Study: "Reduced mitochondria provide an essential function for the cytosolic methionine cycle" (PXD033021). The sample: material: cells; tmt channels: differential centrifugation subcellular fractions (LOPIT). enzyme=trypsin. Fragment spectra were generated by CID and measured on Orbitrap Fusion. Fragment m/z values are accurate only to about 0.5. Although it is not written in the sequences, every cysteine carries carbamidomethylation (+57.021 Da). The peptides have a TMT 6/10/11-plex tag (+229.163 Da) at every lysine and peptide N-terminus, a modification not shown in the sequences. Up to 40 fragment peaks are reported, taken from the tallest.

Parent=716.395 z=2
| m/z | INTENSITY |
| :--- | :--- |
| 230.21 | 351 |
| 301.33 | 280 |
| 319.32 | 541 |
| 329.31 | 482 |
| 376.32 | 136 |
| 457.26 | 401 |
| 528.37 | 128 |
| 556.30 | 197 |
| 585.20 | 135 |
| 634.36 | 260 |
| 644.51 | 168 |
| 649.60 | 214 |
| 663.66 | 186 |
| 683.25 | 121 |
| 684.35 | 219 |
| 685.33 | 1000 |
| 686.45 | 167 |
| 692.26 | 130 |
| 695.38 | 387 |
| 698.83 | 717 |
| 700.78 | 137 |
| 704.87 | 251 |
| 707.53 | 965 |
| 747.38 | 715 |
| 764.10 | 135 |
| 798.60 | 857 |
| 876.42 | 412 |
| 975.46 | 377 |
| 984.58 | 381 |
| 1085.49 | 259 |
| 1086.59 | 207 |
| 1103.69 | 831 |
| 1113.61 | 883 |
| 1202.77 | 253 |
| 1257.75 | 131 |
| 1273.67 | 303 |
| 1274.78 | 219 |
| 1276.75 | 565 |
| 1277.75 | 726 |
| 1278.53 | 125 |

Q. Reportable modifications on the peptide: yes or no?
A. No.

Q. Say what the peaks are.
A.
301.33  a(1)
319.32  y(3)
329.31  b(1)
457.26  b(2)
528.37  a(3)
556.30  b(3)
634.36  y(5)
685.33  b(4)
686.45  b(4) 13C
707.53  precursor-H2O²⁺
747.38  y(6)
798.60  b(5)
876.42  y(7)
975.46  y(8)
984.58  b(6)
1103.69  y(9)
1113.61  b(7)
1257.75  b(9)

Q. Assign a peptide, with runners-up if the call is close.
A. VQVELWEGSR (confidence 99%)

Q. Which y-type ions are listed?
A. y3, y5, y6, y7, y8 and y9.

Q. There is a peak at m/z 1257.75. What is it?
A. That peak, m/z 1257.75, is b(9): the first 9 residues (VQVELWEGS), charge 1+.

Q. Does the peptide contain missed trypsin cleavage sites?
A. No missed sites.